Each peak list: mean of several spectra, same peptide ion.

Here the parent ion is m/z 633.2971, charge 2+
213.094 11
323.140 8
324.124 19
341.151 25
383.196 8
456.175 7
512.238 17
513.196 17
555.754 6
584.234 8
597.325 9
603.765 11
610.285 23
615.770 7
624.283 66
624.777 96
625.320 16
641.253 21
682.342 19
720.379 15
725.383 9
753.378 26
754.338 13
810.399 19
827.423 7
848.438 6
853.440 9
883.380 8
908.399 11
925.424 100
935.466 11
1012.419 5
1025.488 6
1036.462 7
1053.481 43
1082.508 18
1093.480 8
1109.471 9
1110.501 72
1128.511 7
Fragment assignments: {"213.094": "y2", "341.151": "y3", "456.175": "y4", "513.196": "y5", "584.234": "y6", "641.253": "y7", "754.338": "y8", "883.380": "y9", "1012.419": "y10", "1109.471": "y11", "383.196": "b3", "512.238": "b4", "625.320": "b5", "682.342": "b6", "753.378": "b7", "810.399": "b8", "925.424": "b9", "1053.481": "b10", "1110.501": "b11", "555.754": "b11++", "323.140": "y3-H2O", "324.124": "y3-NH3", "908.399": "b9-NH3", "1036.462": "b10-NH3", "1093.480": "b11-NH3", "597.325": "a5", "725.383": "a7", "1025.488": "a10", "1082.508": "a11", "624.283": "parent-H2O++", "624.777": "parent-NH3++"}
Proposed sequence: RPEEIGAGDQGH
Assignment confidence: confident, 99%
Modified residues: none
Elemental formula: C51H80N18O20
Calculated monoisotopic mass: 1264.5796 Da
Explained intensity: 88%
Bond coverage: 11 of 11
Protein: Probable S-adenosylmethionine synthase (METK, P80616)
Protein positions: 1-12
Stretches of unproven order: none

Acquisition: Species of origin: Zea mays. The technique used to fragment the peptides was CID.